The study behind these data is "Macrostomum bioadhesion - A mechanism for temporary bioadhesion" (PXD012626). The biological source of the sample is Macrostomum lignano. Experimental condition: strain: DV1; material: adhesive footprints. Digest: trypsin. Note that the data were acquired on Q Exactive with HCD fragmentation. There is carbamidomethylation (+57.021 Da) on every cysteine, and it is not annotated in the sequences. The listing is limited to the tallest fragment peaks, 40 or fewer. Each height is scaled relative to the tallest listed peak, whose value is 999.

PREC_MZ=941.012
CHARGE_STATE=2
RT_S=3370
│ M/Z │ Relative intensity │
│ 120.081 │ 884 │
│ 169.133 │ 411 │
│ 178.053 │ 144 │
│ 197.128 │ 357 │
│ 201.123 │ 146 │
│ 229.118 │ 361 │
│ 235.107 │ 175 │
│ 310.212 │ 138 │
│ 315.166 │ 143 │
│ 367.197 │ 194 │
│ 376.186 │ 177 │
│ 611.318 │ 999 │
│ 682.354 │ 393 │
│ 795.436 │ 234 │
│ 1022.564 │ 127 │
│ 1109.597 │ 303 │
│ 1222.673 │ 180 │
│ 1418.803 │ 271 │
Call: LDFSPVLSNLLAPFGYK (confidence 99%)
Mods: none
Theoretical neutral mass: 1880.0084 Da
Backbone bonds with an ion: 10 of 16
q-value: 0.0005
Precursor neutral mass: 1880.009 Da
Marked peaks: y(3) = 367.197, y(5) = 611.318, y(6) = 682.354, y(7) = 795.436, y(9) = 1022.564, y(10) = 1109.597, y(11) = 1222.673, y(13) = 1418.803, b(2) = 229.118, b(3) = 376.186, a(2) = 201.123, int. PV-CO = 169.133, int. PV = 197.128, int. FS = 235.107, int. PVL = 310.212, int. LSN = 315.166, imm F = 120.081